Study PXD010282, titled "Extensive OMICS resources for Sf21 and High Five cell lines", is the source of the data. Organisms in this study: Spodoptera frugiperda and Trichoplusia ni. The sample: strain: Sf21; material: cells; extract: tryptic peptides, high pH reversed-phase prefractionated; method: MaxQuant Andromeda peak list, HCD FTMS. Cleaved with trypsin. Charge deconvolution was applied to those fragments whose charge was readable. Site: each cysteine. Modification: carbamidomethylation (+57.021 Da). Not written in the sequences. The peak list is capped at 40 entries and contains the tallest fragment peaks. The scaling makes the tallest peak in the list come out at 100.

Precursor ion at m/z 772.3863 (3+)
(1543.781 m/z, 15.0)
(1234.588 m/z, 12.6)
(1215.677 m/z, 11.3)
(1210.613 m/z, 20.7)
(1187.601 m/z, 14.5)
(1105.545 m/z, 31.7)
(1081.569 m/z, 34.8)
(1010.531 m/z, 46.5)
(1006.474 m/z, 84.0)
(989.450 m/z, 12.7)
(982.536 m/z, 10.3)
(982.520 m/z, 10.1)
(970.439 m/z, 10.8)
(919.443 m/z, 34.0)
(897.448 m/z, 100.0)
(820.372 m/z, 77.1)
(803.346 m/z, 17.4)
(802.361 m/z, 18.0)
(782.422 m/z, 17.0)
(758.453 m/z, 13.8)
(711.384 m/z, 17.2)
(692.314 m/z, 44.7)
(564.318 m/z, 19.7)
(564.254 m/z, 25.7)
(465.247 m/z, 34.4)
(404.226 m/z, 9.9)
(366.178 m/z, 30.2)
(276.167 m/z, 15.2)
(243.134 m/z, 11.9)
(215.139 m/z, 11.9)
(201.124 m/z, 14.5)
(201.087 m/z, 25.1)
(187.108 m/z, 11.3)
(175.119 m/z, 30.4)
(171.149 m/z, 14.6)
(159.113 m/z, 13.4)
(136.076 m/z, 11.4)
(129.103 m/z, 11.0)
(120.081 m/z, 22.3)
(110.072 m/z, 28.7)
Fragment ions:
m/z 110.07: imm H
m/z 120.08: imm F
m/z 159.11: VS-CO internal
m/z 175.12: y1+
m/z 187.11: VS internal
m/z 201.09: AE internal
m/z 201.12: a2+
m/z 276.17: y2+
m/z 366.18: b3+
m/z 404.23: y3+
m/z 465.25: b4+
m/z 564.25: y4+
m/z 564.32: b5+
m/z 692.31: y5+
m/z 711.38: b6+
m/z 782.42: b7+
m/z 802.36: y6-H2O+
m/z 803.35: y6-NH3+
m/z 820.37: y6+
m/z 897.45: b8+
m/z 919.44: y7+
m/z 982.54: a9+
m/z 989.45: y8-NH3+
m/z 1006.47: y8+
m/z 1010.53: b9+
m/z 1081.57: b10+
m/z 1105.55: y9+
m/z 1210.61: b11+
m/z 1234.59: y10+
Proposed peptide: VEHVVFADIAEVSVQQCQTR (secure, 99%)
PTMs: only the fixed ones | Theoretical neutral mass: 2314.1376 Da | Intensity explained: 86% | Backbone bonds with an ion: 17 of 19 | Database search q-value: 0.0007 | Precursor neutral mass: 2314.137 Da